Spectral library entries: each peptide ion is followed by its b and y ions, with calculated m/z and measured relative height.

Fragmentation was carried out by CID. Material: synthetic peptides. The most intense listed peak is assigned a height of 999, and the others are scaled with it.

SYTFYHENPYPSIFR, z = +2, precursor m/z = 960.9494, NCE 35
322.1874[36] (y2)
352.1503[26] (b3)
435.2714[29] (y3)
440.2398[6] (y7++)
497.2613[15] (y8++)
499.2187[12] (b4)
522.3035[48] (y4)
570.2433[5] (b9++)
619.3562[514] (y5)
630.3120[268] (y10++)
662.2820[27] (b5)
700.3013[120] (b11++)
711.8437[136] (y11++)
743.8173[10] (b12++)
782.4196[107] (y6)
785.3779[165] (y12++)
799.3409[218] (b6)
800.3594[64] (b13++)
835.9017[303] (y13++)
879.4723[999] (y7)
917.4334[68] (y14++)
928.3835[668] (b7)
993.5153[738] (y8)
1042.4265[440] (b8)
1122.5579[589] (y9)
1139.4792[31] (b9)
1259.6167[593] (y10)
1302.5426[293] (b10)
1399.5953[30] (b11)
1422.6801[161] (y11)
1486.6273[14] (b12)
1569.7485[43] (y12)
1599.7114[29] (b13)
1670.7961[15] (y13)
1746.7799[45] (b14)

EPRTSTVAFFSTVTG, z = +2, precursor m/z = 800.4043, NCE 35
276.1554[18] (y3)
377.2031[21] (y4)
383.2037[28] (b3)
386.2034[4] (b7++)
464.2351[93] (y5)
484.2514[63] (b4)
495.2562[34] (b9++)
568.7904[74] (b10++)
571.2834[57] (b5)
611.3035[367] (y6)
612.3064[223] (b11++)
662.8303[148] (b12++)
672.3311[145] (b6)
687.3566[71] (y13++)
712.3644[999] (b13++)
758.3719[200] (y7)
762.8883[515] (b14++)
771.3995[298] (b7)
829.4091[100] (y8)
842.4366[169] (b8)
928.4775[34] (y9)
989.5051[291] (b9)
1029.5251[14] (y10)
1116.5571[7] (y11)
1136.5735[191] (b10)
1217.6049[5] (y12)
1223.6055[82] (b11)
1324.6532[78] (b12)
1373.7059[6] (y13)
1423.7216[52] (b13)

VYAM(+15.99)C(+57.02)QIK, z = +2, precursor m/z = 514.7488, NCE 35
147.1128[9] (y1)
260.1969[23] (y2)
263.1390[246] (b2)
334.1761[43] (b3)
348.1644[4] (y5++)
383.6830[107] (y6++)
388.2554[12] (y3)
465.2146[220] (y7++)
481.2115[43] (b4)
548.2861[82] (y4)
641.2422[9] (b5)
695.3215[130] (y5)
766.3586[999] (y6)
769.3008[26] (b6)
882.3848[110] (b7)
929.4219[54] (y7)

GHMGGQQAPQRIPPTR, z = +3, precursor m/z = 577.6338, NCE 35
175.1190[6] (y1)
187.1133[4] (y3++)
192.0784[1] (b4++)
195.0876[112] (b2)
276.1666[10] (y2)
292.1818[6] (y5++)
326.1281[69] (b3)
370.2323[6] (y6++)
373.2194[6] (y3)
383.1496[13] (b4)
384.1663[6] (b8++)
434.2616[6] (y7++)
440.1711[16] (b5)
470.2722[33] (y4)
482.7880[36] (y8++)
518.3065[36] (y9++)
568.2296[341] (b6)
582.3358[9] (y10++)
631.3146[18] (b12++)
646.3651[17] (y11++)
674.8759[62] (y12++)
679.8409[12] (b13++)
696.2882[11] (b7)
703.3866[580] (y13++)
728.3673[16] (b14++)
739.4573[13] (y6)
767.3253[55] (b8)
768.9068[999] (y14++)
837.4363[19] (y15++)
864.3781[4] (b9)
867.5159[3] (y7)
964.5687[2] (y8)
992.4366[2] (b10)
1148.5378[2] (b11)
1261.6218[2] (b12)

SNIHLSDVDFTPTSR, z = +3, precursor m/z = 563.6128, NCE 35
175.1190[6] (y1)
202.0822[15] (b2)
230.6293[145] (y4++)
262.1510[17] (y2)
281.1532[66] (y5++)
315.1663[7] (b3)
326.6743[2] (b6++)
354.6874[56] (y6++)
363.1987[56] (y3)
384.1878[6] (b7++)
412.2009[34] (y7++)
433.7220[93] (b8++)
452.2252[40] (b4)
460.2514[961] (y4)
491.2354[251] (b9++)
519.2485[15] (y9++)
565.3093[6] (b5)
615.2935[999] (b11++)
619.3066[9] (y11++)
652.3413[9] (b6)
663.8199[8] (b12++)
687.8361[9] (y12++)
708.3675[121] (y6)
714.3437[6] (b13++)
744.3781[10] (y13++)
757.8597[4] (b14++)
767.3682[69] (b7)
801.3995[4] (y14++)
823.3945[88] (y7)
866.4366[88] (b8)
922.4629[4] (y8)
981.4636[125] (b9)
1037.4899[4] (y9)
1128.5320[47] (b10)
1229.5797[67] (b11)

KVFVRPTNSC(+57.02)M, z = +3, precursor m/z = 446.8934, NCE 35
150.0583[113] (y1)
188.1232[1] (b3++)
228.1707[4] (b2)
310.0890[28] (y2)
315.7079[16] (b5++)
364.2343[6] (b6++)
397.1210[68] (y3)
414.7581[35] (b7++)
433.1864[25] (y7++)
471.7796[59] (b8++)
474.3075[12] (b4)
482.7206[6] (y8++)
515.2957[167] (b9++)
556.2548[18] (y9++)
595.3110[999] (b10++)
605.7890[57] (y10++)
612.2116[19] (y5)
630.4086[26] (b5)
709.2643[7] (y6)
727.4614[5] (b6)
964.4339[1] (y8)

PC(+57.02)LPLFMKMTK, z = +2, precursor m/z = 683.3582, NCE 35
248.1605[22] (y2)
258.0907[216] (b2)
371.1747[239] (b3)
379.2010[61] (y3)
393.2061[3] (y6++)
468.2275[30] (b4)
494.2614[6] (b8++)
498.2745[28] (y8++)
507.2959[45] (y4)
554.8165[67] (y9++)
559.7816[25] (b9++)
581.3116[55] (b5)
610.3054[47] (b10++)
634.8318[220] (y10++)
638.3364[105] (y5)
728.3800[43] (b6)
785.4048[71] (y6)
859.4205[50] (b7)
898.4889[36] (y7)
987.5154[39] (b8)
995.5417[999] (y8)
1108.6257[289] (y9)
1118.5559[51] (b9)
1219.6036[69] (b10)
1268.6564[35] (y10)

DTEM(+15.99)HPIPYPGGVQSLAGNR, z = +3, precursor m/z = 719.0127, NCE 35
217.0819[7] (b2)
289.1619[15] (y2)
309.1719[2] (y6++)
315.6130[2] (b5++)
346.1245[228] (b3)
346.1833[228] (y3)
364.1394[69] (b6++)
373.2012[78] (y7++)
417.2205[539] (y4)
422.7354[27] (y8++)
451.2462[8] (y9++)
469.2078[32] (b8++)
493.1599[27] (b4)
528.2833[999] (y11++)
530.3045[243] (y5)
550.7395[369] (b9++)
599.2659[129] (b10++)
609.8149[22] (y12++)
617.3365[406] (y6)
627.7766[85] (b11++)
630.2188[30] (b5)
658.3413[554] (y13++)
705.8215[364] (b13++)
727.2715[44] (b6)
745.3951[391] (y7)
763.4097[34] (y15++)
769.8508[539] (b14++)
813.3669[303] (b15++)
831.9391[14] (y16++)
840.3557[340] (b7)
844.4636[42] (y8)
869.9089[487] (b16++)
901.4850[54] (y9)
905.4274[646] (b17++)
905.4568[646] (y17++)
933.9382[53] (b18++)
937.4084[17] (b8)
958.5065[74] (y10)
990.9597[23] (b19++)
1020.5020[11] (y19++)
1055.5592[205] (y11)
1100.4717[682] (b9)
1197.5245[2] (b10)
1218.6226[2] (y12)
1254.5459[30] (b11)
1311.5674[30] (b12)
1410.6359[46] (b13)
1538.6945[1] (b14)

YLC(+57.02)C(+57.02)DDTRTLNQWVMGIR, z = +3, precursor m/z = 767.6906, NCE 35
277.1547[46] (b2)
288.1703[21] (y5++)
288.2030[21] (y2)
345.2245[71] (y3)
381.2100[4] (y6++)
437.1853[86] (b3)
445.2393[25] (y7++)
476.2650[137] (y4)
502.2607[24] (y8++)
542.7130[22] (b8++)
575.3334[169] (y5)
593.2368[91] (b9++)
597.2159[42] (b4)
609.3266[21] (y10++)
687.3771[68] (y11++)
706.8003[67] (b11++)
712.2429[76] (b5)
737.9010[199] (y12++)
761.4127[123] (y6)
795.4145[88] (y13++)
827.2698[70] (b6)
852.9279[134] (y14++)
863.8693[53] (b13++)
889.4713[79] (y7)
913.4034[65] (b14++)
928.3175[15] (b7)
932.9433[412] (y15++)
978.9237[38] (b15++)
1003.5142[148] (y8)
1007.4344[35] (b16++)
1012.9586[999] (y16++)
1063.9764[22] (b17++)
1069.5006[47] (y17++)
1084.4187[16] (b8)
1116.5983[24] (y9)
1185.4663[19] (b9)
1217.6460[13] (y10)
1298.5504[30] (b10)
1373.7471[2] (y11)
1412.5933[6] (b11)
1540.6519[2] (b12)
1825.7996[2] (b14)

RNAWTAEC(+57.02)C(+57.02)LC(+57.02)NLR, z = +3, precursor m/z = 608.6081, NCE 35
175.1190[34] (y1)
264.6375[23] (b4++)
271.1513[29] (b2)
281.6419[14] (y4++)
288.2030[208] (y2)
315.1613[19] (b5++)
338.1840[82] (y5++)
342.1884[100] (b3)
350.6799[51] (b6++)
402.2459[271] (y3)
415.2012[280] (b7++)
418.1993[160] (y6++)
495.2165[411] (b8++)
498.2146[413] (y7++)
528.2678[150] (b4)
562.2766[999] (y4)
562.7359[999] (y8++)
575.2319[291] (b9++)
598.2545[223] (y9++)
629.3154[205] (b5)
631.7739[545] (b10++)
648.7783[82] (y10++)
675.3607[344] (y5)
700.3525[297] (b6)
711.7892[317] (b11++)
741.8180[54] (y11++)
768.8107[279] (b12++)
825.3527[688] (b13++)
829.3951[321] (b7)
834.3580[6] (y13++)
835.3913[379] (y6)
989.4258[73] (b8)
995.4219[297] (y7)
1124.4646[70] (y8)
1149.4564[32] (b9)
1195.5017[14] (y9)
1262.5405[39] (b10)

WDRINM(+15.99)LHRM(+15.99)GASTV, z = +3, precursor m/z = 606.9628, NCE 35
219.1339[178] (y2)
286.1530[20] (b4++)
302.1135[21] (b2)
306.1660[48] (y3)
343.1745[24] (b5++)
369.1842[20] (y7++)
377.2031[46] (y4)
416.6922[89] (b6++)
434.2245[45] (y5)
437.7136[138] (y8++)
458.2146[83] (b3)
473.2342[102] (b7++)
494.2556[101] (y9++)
541.7637[412] (b8++)
571.2987[254] (b4)
581.2599[90] (y6)
619.8142[213] (b9++)
624.7948[54] (y11++)
681.3369[64] (y12++)
685.3416[83] (b5)
693.3319[155] (b10++)
721.8427[115] (b11++)
737.3610[333] (y7)
757.3612[999] (b12++)
759.3874[364] (y13++)
800.8772[688] (b13++)
816.9009[98] (y14++)
832.3770[108] (b6)
851.4011[640] (b14++)
874.4200[261] (y8)
945.4611[85] (b7)
987.5040[66] (y9)
1082.5200[13] (b8)
1238.6211[5] (b9)